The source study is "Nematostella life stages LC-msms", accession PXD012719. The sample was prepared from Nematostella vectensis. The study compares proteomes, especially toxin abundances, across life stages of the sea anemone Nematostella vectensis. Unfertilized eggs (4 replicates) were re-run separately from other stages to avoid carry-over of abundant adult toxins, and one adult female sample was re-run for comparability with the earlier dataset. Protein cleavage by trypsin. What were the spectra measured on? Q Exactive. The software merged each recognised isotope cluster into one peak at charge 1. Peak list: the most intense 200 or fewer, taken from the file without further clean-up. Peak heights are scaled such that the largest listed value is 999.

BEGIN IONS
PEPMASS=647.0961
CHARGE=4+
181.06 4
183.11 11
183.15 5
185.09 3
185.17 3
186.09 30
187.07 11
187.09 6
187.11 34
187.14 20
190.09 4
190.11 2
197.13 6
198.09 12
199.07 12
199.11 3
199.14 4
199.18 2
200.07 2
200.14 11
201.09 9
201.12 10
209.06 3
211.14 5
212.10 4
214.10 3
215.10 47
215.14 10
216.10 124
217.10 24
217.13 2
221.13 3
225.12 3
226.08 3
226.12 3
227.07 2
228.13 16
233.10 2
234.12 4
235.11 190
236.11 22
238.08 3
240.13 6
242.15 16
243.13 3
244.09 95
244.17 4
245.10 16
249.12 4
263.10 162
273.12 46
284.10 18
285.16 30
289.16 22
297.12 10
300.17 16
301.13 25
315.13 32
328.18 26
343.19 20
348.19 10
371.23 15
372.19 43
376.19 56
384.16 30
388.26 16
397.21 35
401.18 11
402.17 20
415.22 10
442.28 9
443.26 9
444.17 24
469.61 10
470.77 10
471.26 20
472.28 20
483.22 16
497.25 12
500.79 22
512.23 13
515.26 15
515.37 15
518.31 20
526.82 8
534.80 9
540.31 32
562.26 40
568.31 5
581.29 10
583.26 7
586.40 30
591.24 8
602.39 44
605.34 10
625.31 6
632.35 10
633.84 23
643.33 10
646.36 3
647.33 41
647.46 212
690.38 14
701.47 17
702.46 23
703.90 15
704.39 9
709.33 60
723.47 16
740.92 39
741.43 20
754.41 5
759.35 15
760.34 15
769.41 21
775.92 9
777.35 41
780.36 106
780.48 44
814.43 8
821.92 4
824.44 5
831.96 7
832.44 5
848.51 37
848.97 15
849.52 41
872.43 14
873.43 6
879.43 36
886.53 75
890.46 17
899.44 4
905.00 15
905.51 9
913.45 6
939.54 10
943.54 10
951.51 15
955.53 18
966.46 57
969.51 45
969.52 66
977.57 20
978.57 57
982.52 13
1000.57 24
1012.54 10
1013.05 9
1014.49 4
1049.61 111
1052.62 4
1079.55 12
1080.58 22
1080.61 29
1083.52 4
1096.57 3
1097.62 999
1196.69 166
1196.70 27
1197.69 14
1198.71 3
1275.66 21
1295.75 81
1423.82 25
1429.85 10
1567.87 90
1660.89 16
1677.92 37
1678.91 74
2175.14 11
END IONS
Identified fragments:
m/z 515.37: y4
m/z 586.40: y5
m/z 723.47: y6
m/z 780.48: y7
m/z 943.54: y8
m/z 472.28: y8(2+)
m/z 1000.57: y9
m/z 500.79: y9(2+)
m/z 1097.62: y10
m/z 1196.69: y11
m/z 1295.75: y12
m/z 1423.82: y13
m/z 740.92: y14(2+)
m/z 1567.87: y15
m/z 905.00: y17(2+)
m/z 955.53: y18(2+)
m/z 1012.54: y19(2+)
m/z 263.10: b2
m/z 376.19: b3
m/z 562.26: b4
m/z 777.35: b6
m/z 200.14: y3-17(2+)
m/z 1080.61: y10-17
m/z 703.90: y13-17(2+)
m/z 775.92: y15-17(2+)
m/z 1677.92: y16-18
m/z 1678.91: y16-17
m/z 759.35: b6-18
m/z 760.34: b6-17
m/z 872.43: b7-18
m/z 873.43: b7-17
m/z 235.11: a2
m/z 348.19: a3
m/z 186.09: internal GQ
m/z 187.14: internal TL-28
m/z 197.13: internal VP
m/z 198.09: internal NT-18
m/z 199.14: internal VV
m/z 215.14: internal TL
m/z 216.10: internal NT
m/z 228.13: internal QV
m/z 242.15: internal LQ
m/z 273.12: internal QSG
m/z 285.16: internal GQV
m/z 301.13: internal WN
m/z 343.19: internal TLQ
m/z 372.19: internal SGQV
m/z 401.18: internal QSGQ
m/z 402.17: internal WNT
m/z 512.23: internal PGYGH
m/z 515.26: internal IWNT
m/z 583.26: internal PGYGHA
m/z 187.09: internal GQ 13C
m/z 217.10: internal NT 13C
m/z 236.11: a2 13C
m/z 905.51: y17(2+) 13C
m/z 1013.05: y19(2+) 13C
m/z 1197.69: y11 13C
Interpretation: DFIWNTLQSGQVVPGYGHAVLRK, probability 0.99
Mass error: +0.1 ppm | Share of listed intensity explained: 57% | Cleavages seen: 17 of 22 | Source protein: Citrate synthase (NEMVEDRAFT_v1g82156, A7RI62) | Residues: 298-320 | Protein's organism: Nematostella vectensis | Order not shown by the fragments: D1-F2, L7-Q8, V20-K23